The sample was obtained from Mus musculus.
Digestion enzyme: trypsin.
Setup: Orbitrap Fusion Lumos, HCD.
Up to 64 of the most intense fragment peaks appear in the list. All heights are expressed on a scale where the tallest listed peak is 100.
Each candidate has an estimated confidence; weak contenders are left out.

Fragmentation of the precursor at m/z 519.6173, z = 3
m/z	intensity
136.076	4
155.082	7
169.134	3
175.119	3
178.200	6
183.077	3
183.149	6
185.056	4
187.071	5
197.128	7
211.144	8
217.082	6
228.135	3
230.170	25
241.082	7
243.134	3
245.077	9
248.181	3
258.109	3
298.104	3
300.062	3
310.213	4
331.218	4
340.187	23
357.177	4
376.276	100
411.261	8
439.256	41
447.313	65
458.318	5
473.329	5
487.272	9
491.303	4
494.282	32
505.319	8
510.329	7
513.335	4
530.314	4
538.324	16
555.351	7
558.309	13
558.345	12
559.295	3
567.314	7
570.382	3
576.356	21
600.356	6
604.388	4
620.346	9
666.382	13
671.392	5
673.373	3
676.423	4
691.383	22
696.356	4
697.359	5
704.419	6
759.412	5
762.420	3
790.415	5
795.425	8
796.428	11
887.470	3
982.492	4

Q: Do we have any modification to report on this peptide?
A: Yes. To be listed: a TMT 6/10/11-plex tag on K12.

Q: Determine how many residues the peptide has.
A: The peptide has 12 residues.

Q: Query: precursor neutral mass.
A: That works out to 1555.830 Da: (m/z − 1.00728) × 3.

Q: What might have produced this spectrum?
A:
* VPLEVQEADEAK[TMT6plex]: 99%

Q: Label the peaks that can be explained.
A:
169.134	a2
183.149	internal PL-28
187.071	internal AD
197.128	b2
211.144	internal PL
217.082	internal DE-28
228.135	internal VQ
230.170	cleaved tag
243.134	internal LE
245.077	internal DE
258.109	internal QE
310.213	b3
340.187	internal PLE
357.177	internal EVQ
376.276	y1
411.261	a4
439.256	b4
447.313	y2
510.329	a5
538.324	b5
558.345	y3-18
567.314	internal PLEVQ
576.356	y3
666.382	b6
673.373	y4-18
691.383	y4
696.356	internal PLEVQE
762.420	y5
795.425	b7

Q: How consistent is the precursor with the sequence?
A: theoretical_mz=519.6172; error=+0.3 ppm.